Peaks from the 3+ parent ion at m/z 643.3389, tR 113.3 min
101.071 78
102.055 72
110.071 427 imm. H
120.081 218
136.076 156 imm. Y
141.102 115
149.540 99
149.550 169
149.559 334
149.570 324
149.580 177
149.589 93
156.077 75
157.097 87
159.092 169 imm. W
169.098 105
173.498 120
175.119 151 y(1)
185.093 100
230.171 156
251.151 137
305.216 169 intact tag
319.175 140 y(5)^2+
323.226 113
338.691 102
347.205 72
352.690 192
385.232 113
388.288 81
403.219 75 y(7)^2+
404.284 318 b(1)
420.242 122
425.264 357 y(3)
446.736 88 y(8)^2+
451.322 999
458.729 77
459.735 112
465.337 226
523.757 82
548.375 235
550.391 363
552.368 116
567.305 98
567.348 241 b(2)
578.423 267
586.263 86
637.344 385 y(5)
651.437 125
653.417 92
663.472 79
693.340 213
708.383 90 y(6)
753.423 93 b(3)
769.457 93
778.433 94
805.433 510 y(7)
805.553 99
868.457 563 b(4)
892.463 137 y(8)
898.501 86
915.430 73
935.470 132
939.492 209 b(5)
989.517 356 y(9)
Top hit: [TMTpro]-VYWDAPSPAPDHIR (confidence 99%)
Molecular formula: C83[13C]7H131N21[15N]2O24 | Calculated monoisotopic mass: 1926.9913 Da | Precursor error: +1.9 ppm | Intensity explained: 40% | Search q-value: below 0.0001 | Order taken from the database: P10-D11, H12-I13

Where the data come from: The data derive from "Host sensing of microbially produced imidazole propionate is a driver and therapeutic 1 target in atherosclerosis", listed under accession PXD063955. Derived from Mus musculus. Peptides were generated by digestion with trypsin. Instrument: Orbitrap Fusion, HCD.